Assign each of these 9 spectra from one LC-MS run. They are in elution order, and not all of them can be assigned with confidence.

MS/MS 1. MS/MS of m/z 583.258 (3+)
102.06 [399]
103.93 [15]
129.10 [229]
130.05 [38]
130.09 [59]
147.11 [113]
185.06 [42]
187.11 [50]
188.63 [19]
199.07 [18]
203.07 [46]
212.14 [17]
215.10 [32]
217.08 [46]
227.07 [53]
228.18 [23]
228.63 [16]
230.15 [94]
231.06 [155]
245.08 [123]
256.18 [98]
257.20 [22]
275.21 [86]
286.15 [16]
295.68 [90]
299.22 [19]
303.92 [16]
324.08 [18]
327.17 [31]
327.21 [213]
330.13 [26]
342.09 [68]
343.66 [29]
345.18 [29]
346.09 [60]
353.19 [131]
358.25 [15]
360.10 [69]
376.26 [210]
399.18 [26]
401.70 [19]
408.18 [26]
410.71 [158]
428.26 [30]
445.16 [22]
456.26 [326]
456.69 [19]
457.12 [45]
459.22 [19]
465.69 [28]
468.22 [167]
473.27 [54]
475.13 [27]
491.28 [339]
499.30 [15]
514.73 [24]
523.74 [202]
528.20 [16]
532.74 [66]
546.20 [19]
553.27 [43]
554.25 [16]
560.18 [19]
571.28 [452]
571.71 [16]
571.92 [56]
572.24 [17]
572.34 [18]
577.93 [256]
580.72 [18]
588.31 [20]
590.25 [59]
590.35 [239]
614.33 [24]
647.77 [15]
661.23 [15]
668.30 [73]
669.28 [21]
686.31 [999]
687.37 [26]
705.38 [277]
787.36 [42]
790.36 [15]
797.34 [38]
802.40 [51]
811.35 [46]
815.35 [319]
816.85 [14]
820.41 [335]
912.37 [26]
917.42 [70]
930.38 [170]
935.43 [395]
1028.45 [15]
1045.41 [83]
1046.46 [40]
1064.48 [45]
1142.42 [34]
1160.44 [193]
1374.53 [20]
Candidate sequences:
1. DEDEGIPSENEEEKK (about even, 45%)
Explained peaks: 102.06 is E immonium, 129.10 is y1-H2O, 130.09 is y1-NH3, 147.11 is y1, 217.08 is a2, 227.07 is b2-H2O, 245.08 is b2, 257.20 is y2-H2O, 275.21 is y2, 342.09 is b3-H2O, 360.10 is b3, 686.31 is y12-NH3(2+)
Probably co-isolated: RVAEDDEDDDVDTKK, charge 3, m/z 583.93; its peaks: 256.18 is b2, 327.21 is b3, 376.26 is y3, 456.26 is b4, 491.28 is y4, 571.28 is b5, 590.35 is y5, 705.38 is y6, 815.35 is b7, 820.41 is y7, 930.38 is b8, 935.43 is y8, 1045.41 is b9, 1064.48 is y9, 1160.44 is b10, 1374.53 is b12

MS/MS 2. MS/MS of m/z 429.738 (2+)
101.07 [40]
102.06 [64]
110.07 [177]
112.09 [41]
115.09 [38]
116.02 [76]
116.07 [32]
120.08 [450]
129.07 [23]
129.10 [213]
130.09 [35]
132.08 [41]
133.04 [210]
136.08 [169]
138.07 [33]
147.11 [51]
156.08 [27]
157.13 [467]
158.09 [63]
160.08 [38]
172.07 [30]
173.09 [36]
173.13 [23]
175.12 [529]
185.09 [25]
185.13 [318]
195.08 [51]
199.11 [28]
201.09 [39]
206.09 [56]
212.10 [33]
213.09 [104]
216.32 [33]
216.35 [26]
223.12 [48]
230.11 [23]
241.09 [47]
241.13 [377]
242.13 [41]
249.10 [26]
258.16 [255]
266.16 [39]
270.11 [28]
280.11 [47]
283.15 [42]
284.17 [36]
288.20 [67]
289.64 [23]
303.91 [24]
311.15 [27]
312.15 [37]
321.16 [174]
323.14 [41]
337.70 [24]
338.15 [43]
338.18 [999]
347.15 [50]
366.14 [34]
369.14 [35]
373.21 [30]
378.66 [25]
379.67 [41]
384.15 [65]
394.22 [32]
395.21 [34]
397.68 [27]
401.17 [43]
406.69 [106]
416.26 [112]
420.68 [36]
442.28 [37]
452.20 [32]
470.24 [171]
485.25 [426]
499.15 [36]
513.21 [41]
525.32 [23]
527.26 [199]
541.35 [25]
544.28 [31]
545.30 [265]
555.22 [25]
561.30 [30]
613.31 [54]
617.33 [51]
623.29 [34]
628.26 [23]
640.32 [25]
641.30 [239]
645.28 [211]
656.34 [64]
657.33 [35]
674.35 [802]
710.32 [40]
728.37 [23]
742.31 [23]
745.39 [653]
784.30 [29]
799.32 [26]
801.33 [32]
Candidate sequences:
1. LAEEQLR (highly likely, 95%)
Explained peaks: 101.07 is Q immonium, 102.06 is E immonium, 112.09 is R-NH3 immonium, 157.13 is a2, 158.09 is y1-NH3, 175.12 is y1, 185.13 is b2, 288.20 is y2, 416.26 is y3, 545.30 is y4, 656.34 is y5-H2O, 674.35 is y5, 745.39 is y6
Probably co-isolated: TRPDGNC(+57.02)FYR, charge 3, m/z 429.20; its peaks: 258.16 is b2, 338.18 is y2, 470.24 is b4, 485.25 is y3, 527.26 is b5, 641.30 is b6, 645.28 is y4, 801.33 is b7

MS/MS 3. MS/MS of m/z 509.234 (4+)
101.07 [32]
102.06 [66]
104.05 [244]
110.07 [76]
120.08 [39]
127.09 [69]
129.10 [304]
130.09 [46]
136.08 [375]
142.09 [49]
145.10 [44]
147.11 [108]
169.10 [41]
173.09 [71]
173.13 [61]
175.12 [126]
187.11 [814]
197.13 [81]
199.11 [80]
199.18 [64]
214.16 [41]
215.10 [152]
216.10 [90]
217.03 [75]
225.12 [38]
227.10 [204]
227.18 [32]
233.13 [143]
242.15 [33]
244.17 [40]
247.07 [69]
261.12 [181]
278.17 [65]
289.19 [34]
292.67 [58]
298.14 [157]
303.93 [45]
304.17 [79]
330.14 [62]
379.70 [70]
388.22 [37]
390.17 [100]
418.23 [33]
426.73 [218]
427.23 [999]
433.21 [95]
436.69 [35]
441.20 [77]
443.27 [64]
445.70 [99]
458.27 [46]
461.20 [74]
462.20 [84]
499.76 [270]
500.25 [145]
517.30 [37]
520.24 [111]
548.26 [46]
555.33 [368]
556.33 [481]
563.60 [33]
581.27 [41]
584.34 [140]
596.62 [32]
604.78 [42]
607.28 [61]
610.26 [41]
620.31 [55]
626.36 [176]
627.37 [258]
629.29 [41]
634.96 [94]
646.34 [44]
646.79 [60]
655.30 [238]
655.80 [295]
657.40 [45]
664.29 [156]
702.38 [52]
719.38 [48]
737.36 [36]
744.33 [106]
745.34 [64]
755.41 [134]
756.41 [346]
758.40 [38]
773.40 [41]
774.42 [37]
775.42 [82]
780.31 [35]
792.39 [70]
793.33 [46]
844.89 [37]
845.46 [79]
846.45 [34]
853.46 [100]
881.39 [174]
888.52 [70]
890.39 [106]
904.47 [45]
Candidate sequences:
1. MDVTDKYKYPEGSSEER (almost certain, 99%)
Explained peaks: 102.06 is E immonium, 104.05 is M immonium, 136.08 is Y immonium, 175.12 is y1, 247.07 is b2, 304.17 is y2, 433.21 is y3, 436.69 is y8-H2O(2+), 445.70 is y8(2+), 520.24 is y4, 563.60 is y14(3+), 596.62 is y15(3+), 607.28 is y5, 634.96 is y16(3+), 664.29 is y6, 793.33 is y7, 844.89 is y14(2+), 890.39 is y8
Probably co-isolated: YPEAPPSVR, charge 2, m/z 508.26; its peaks: 261.12 is b2, 390.17 is b3, 458.27 is y4, 461.20 is b4, 555.33 is y5, 626.36 is y6, 755.41 is y7

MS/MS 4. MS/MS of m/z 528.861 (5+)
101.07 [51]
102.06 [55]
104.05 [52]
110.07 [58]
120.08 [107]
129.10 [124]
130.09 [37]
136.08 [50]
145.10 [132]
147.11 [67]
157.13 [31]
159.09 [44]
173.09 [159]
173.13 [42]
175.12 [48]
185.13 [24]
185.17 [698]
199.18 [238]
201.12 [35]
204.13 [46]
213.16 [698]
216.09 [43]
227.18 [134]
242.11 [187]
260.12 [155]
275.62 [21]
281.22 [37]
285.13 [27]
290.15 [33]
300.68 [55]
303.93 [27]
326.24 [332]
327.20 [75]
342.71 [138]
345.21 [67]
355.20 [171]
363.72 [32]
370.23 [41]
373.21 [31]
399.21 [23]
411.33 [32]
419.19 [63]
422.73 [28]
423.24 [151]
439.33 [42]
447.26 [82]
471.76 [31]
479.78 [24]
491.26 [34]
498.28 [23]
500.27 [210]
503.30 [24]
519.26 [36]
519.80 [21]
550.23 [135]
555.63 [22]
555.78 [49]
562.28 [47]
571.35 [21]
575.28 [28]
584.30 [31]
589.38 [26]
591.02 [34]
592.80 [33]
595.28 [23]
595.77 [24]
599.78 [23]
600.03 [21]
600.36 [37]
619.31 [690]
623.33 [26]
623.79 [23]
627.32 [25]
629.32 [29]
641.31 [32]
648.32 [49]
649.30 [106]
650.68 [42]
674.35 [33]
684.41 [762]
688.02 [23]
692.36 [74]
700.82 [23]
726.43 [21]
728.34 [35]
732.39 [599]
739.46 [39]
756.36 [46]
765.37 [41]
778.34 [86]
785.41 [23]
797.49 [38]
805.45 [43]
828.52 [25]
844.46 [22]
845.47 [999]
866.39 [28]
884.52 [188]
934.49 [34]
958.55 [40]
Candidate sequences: no peptide assigned
A peptide near this m/z would explain some peaks: VIILGDSGVGK, charge 2, m/z 529.32; its peaks: 147.11 is y1, 204.13 is y2, 213.16 is b2, 326.24 is b3, 439.33 is b4, 447.26 is y5, 562.28 is y6, 619.31 is y7, 732.39 is y8, 845.47 is y9, 958.55 is y10

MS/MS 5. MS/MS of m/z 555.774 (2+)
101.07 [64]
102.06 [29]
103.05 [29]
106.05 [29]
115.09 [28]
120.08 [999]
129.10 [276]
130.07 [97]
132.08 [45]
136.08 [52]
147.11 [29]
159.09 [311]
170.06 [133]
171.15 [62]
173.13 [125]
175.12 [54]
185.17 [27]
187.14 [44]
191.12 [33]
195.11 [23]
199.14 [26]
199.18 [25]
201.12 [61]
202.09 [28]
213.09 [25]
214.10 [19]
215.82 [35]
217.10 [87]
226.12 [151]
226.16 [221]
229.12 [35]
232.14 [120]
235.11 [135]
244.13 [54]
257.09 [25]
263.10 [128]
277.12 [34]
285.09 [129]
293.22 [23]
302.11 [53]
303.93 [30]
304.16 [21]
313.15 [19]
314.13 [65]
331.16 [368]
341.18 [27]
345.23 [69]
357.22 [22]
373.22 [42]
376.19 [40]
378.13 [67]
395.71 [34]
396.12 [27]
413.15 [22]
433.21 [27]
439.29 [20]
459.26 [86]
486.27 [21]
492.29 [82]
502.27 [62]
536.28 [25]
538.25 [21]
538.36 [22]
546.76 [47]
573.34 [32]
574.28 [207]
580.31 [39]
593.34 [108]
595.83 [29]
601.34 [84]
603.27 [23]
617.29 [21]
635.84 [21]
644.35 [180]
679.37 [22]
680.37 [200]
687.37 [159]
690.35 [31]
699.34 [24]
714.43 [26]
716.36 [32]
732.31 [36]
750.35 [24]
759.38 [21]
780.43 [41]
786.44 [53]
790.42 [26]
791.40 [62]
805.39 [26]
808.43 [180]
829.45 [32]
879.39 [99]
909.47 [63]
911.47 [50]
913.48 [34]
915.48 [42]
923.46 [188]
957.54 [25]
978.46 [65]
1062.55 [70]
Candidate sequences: unknown

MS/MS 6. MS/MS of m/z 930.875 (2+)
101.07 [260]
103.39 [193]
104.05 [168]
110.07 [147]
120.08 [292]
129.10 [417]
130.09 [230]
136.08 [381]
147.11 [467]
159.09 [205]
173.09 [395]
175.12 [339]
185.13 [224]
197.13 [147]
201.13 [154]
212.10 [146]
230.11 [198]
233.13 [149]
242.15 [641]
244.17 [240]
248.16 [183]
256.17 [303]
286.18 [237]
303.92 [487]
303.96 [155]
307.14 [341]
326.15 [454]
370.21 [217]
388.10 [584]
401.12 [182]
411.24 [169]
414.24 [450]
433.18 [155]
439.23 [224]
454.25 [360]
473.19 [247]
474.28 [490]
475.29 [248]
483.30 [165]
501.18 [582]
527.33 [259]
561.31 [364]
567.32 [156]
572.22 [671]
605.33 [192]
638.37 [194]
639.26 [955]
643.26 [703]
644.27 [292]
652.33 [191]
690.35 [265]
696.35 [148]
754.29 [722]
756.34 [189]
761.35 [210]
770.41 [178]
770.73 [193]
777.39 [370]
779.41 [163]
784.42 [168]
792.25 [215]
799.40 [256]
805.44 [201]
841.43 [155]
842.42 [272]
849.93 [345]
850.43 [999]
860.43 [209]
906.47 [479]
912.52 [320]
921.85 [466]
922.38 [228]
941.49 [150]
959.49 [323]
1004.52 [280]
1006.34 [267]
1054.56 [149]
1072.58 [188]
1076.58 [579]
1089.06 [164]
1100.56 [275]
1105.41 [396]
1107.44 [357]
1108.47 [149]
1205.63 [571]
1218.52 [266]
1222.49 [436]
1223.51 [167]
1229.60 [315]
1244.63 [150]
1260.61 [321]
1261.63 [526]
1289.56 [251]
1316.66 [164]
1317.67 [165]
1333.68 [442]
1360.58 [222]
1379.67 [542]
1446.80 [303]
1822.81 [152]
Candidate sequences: unknown

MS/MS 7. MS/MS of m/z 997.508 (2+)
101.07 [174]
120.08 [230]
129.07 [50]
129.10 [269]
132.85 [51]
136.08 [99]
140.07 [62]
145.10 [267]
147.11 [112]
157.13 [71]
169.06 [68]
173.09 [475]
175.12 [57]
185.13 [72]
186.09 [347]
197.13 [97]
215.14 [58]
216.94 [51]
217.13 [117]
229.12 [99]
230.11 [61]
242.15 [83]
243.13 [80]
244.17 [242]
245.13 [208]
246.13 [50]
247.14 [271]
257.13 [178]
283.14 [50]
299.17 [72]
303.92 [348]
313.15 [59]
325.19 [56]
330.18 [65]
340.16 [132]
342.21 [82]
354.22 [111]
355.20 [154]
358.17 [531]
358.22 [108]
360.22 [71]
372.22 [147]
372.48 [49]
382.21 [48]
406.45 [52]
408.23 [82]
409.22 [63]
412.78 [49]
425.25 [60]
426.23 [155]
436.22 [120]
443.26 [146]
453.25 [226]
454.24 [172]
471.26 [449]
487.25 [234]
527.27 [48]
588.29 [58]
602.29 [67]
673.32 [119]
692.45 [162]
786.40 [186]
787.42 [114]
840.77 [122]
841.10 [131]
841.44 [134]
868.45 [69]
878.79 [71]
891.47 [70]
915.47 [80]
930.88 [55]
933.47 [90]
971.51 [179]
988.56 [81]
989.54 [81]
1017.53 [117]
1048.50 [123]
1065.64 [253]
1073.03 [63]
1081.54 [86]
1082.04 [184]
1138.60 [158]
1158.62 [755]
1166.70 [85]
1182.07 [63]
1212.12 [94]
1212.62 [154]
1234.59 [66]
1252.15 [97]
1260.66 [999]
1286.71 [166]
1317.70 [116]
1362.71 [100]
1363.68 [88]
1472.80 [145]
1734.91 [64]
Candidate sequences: none found
A peptide near this m/z would explain some peaks: TAGQLPFLEGEIFDSVKPGLSAFVDQPK, charge 3, m/z 997.52; its peaks: 147.11 is y1, 173.09 is b2, 230.11 is b3, 244.17 is y2, 358.17 is b4, 372.22 is y3, 471.26 is b5, 487.25 is y4, 1158.62 is y11, 1286.71 is y12, 1734.91 is y16

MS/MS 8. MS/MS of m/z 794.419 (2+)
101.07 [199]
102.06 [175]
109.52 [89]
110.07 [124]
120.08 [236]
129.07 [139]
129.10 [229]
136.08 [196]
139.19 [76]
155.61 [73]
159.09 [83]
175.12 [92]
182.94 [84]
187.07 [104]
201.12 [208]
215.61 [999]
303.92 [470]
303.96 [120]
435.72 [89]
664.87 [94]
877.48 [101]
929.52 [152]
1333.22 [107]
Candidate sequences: unidentified

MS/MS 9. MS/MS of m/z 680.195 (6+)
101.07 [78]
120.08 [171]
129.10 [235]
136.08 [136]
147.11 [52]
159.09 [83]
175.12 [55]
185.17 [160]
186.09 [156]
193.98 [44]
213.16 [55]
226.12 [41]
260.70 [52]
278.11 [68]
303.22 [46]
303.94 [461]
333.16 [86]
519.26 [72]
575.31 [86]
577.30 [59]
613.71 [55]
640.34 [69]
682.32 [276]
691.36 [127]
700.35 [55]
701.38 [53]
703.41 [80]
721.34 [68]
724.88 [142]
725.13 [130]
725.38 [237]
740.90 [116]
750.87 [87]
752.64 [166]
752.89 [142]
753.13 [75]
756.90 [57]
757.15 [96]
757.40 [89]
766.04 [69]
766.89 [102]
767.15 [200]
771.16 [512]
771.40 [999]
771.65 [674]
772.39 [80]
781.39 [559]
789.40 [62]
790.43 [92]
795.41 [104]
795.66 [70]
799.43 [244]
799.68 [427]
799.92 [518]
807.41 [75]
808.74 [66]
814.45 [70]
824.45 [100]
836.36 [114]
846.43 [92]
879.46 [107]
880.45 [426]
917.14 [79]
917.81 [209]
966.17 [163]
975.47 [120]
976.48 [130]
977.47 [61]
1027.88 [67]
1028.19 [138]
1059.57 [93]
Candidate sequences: unidentified

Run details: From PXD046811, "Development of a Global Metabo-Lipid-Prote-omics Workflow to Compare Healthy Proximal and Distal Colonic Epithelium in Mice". Species of origin: Mus musculus. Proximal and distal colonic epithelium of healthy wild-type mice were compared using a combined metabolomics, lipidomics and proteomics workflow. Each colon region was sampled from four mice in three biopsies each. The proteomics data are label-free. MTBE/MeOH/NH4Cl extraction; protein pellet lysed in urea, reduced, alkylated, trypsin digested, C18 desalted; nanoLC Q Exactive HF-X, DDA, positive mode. The sample: genotype: wild type; health: healthy. Digestion enzyme: trypsin. Instrument: Q Exactive HF-X; fragmentation: HCD.